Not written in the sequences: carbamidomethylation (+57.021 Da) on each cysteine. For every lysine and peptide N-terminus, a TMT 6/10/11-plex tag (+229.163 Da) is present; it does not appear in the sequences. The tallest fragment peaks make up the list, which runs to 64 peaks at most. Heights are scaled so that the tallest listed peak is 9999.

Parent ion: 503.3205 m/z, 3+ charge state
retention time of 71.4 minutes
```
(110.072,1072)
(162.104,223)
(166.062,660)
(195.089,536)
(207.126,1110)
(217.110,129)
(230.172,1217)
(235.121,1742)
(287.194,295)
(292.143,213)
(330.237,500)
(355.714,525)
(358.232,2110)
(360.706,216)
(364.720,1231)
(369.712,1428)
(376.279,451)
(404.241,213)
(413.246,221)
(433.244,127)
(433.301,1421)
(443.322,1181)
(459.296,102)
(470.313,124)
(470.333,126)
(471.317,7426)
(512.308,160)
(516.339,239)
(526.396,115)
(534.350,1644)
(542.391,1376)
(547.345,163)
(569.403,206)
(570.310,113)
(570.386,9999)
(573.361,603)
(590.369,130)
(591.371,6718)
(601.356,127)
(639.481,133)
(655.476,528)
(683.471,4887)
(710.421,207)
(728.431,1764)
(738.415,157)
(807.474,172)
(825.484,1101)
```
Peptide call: GALVLPHGTGK
Match probability: 99%
PTMs: only the fixed ones
Formula: C63[13C]8H120N16[15N]2O17
Calculated monoisotopic mass: 1506.9288 Da
Backbone bonds with an ion: 10 of 10
Species: Desulfitobacterium hafniense
Precursor neutral mass: 1506.940 Da
Peak annotations: 376.279 y1, 433.301 y2, 534.350 y3, 591.371 y4, 728.431 y5, 364.720 y5^2+, 825.484 y6, 413.246 y6^2+, 287.194 b1, 358.232 b2, 471.317 b3, 570.386 b4, 683.471 b5, 459.296 b7^2+, 516.339 y3-18, 573.361 y4-18, 710.421 y5-18, 355.714 y5-18^2+, 807.474 y6-18, 404.241 y6-18^2+, 330.237 a2, 443.322 a3, 542.391 a4, 655.476 a5, 195.089 int(HG), 207.126 int(PH-28), 235.121 int(PH), 292.143 int(PHG), 110.072 imm. H, 230.172 whole tag

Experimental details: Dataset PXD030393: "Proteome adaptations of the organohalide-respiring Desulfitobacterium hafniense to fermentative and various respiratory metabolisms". The sample comes from Desulfitobacterium hafniense DCB-2. Recorded for this sample: strain: DCB-2; material: cells; extract: OFF-Gel peptide fraction; fraction: 12. Protease used: trypsin. How were the spectra acquired? On Orbitrap Fusion Lumos, using HCD.